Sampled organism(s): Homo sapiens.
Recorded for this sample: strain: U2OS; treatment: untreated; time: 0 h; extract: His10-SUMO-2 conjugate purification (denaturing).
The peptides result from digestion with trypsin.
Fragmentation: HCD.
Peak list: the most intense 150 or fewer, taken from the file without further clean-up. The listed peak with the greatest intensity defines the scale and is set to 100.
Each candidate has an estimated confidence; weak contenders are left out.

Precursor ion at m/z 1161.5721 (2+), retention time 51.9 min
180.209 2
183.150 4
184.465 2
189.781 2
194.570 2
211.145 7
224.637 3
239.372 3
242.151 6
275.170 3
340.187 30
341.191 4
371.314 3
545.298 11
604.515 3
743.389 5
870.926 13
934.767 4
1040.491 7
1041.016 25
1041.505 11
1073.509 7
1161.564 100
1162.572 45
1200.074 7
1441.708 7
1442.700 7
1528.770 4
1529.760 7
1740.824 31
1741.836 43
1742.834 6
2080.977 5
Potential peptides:
* IQ[+0.9840]PLEPDSPTGLSENPTPATEK, probability 0.60
* IQPLEPDSPTGLSENPTPATEK at M+1, probability 0.30
A deamidated peptide is hard to tell from a heavier isotope of the unmodified one.
Protein match: Zinc finger and BTB domain-containing protein 21 (ZBTB21, Q9ULJ3)
Organism: Homo sapiens
Observed mass: 2321.130 Da
Ions assigned for the leading candidate: {"545.298": "y5", "743.389": "y7", "1073.509": "y10", "1441.708": "y14", "1528.770": "y15", "1740.824": "y17", "870.926": "y17++", "1040.491": "y20++", "340.187": "b3", "1161.564": "precursor++", "183.150": "internal-PL-CO", "211.145": "internal-PL", "341.191": "b3 13C", "1442.700": "y14 13C", "1529.760": "y15 13C", "1741.836": "y17 13C", "1742.834": "y17 13C2"}